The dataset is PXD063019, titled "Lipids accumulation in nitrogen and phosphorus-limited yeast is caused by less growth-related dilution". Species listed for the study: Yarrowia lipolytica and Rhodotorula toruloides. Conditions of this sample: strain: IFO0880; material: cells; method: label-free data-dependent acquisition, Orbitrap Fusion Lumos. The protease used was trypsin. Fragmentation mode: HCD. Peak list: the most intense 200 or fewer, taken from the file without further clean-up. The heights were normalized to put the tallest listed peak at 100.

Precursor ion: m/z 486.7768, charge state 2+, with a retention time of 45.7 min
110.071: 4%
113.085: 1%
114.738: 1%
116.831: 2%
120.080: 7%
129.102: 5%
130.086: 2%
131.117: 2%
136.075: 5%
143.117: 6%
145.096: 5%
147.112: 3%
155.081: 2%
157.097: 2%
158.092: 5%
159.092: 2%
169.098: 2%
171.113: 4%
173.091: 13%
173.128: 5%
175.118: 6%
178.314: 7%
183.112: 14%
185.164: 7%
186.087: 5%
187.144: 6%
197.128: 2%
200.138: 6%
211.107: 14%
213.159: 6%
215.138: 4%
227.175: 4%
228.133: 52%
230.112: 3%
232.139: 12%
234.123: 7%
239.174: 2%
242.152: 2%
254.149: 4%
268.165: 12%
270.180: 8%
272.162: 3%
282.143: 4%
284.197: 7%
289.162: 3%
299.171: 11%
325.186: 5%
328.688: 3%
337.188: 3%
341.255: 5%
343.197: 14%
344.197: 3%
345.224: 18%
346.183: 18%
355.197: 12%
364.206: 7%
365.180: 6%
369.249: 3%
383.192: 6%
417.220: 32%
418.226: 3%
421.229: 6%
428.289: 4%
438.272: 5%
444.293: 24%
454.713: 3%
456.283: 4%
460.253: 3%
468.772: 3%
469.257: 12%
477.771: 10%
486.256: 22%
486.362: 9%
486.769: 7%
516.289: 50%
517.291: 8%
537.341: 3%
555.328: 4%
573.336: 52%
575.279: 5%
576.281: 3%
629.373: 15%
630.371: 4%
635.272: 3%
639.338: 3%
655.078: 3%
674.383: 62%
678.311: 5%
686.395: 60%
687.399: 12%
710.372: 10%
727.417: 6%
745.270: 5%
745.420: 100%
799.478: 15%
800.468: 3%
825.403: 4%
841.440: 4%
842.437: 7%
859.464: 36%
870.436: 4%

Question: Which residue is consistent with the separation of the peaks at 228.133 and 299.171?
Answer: Delta = 71.038; match: alanine (A) (residue mass 71.037).

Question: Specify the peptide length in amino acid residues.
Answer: Number of residues: 9.

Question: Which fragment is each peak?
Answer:
y1	175.118
y2	232.139
y3	345.224
y4	444.293
y5	573.336
y6	674.383
y7	745.420
y8	859.464
b2	228.133
b3	299.171
y1-NH3	158.092
y5-H2O	555.328
y6-H2O^2	328.688
y7-H2O	727.417
y7-H2O^2	364.206
y8-NH3	842.437
y8-H2O^2	421.229
b2-NH3	211.107
b3-NH3	282.143
b4-NH3	383.192
a2	200.138
p-H2O^2	477.771
int LG-CO	143.117
int AT-CO	145.096
int AT-H2O	155.081
int LG	171.113
int AT	173.091
int VL-CO	185.164
int NA	186.087
int VL	213.159
int VLG	270.180

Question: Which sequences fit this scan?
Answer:
- LNATEVLGR: very high, 99%

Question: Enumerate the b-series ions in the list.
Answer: b2 and b3.

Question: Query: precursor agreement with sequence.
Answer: By calculation the m/z is 486.7773, which means an error of -1.0 ppm.

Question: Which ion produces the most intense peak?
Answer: Identity of m/z 745.420: y7 - the last 7 residues (ATEVLGR), charge 1+.

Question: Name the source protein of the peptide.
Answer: BY PROTMAP: gi|472582411|gb|EMS20097.1| transformer-SR ribonucleoprotein [Rhodosporidium toruloides NP11] gi|647402461|emb|CDR48717.1| RHTO0S19e03136g1_1 [Rhodosporidium toruloides] (FGENESH: predicted gene_13.265, A0A0K3CLN8, Rhodotorula toruloides), residues 122 to 130; the same sequence is also encoded elsewhere (other genes: 1).